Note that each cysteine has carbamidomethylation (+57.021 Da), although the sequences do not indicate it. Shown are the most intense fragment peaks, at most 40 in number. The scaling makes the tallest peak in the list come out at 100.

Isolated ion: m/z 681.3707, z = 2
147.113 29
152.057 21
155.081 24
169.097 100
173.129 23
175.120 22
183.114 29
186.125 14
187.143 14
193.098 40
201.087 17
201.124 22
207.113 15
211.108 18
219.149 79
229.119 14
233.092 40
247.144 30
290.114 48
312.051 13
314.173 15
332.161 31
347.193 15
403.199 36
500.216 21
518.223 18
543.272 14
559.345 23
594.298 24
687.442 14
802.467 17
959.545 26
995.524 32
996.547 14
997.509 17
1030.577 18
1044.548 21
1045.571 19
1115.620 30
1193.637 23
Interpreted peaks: 147.113 [y1] | 169.097 [b2] | 314.173 [IEA internal] | 332.161 [b3] | 403.199 [b4] | 559.345 [y5] | 959.545 [y9] | 1030.577 [y10] | 1193.637 [y11]
Proposed sequence: PAYAGTIEALEVK, probability 75%

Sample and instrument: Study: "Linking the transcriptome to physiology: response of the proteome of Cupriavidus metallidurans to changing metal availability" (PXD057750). The sample was taken from Cupriavidus metallidurans CH34. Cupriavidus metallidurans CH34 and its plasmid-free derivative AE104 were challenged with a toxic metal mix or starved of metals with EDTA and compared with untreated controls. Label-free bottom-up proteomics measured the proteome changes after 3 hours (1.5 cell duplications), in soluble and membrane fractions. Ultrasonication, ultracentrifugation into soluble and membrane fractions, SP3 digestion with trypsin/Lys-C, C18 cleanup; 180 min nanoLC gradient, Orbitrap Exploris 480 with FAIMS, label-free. Protease: trypsin. Spectra from Orbitrap Exploris 480, fragmentation method HCD.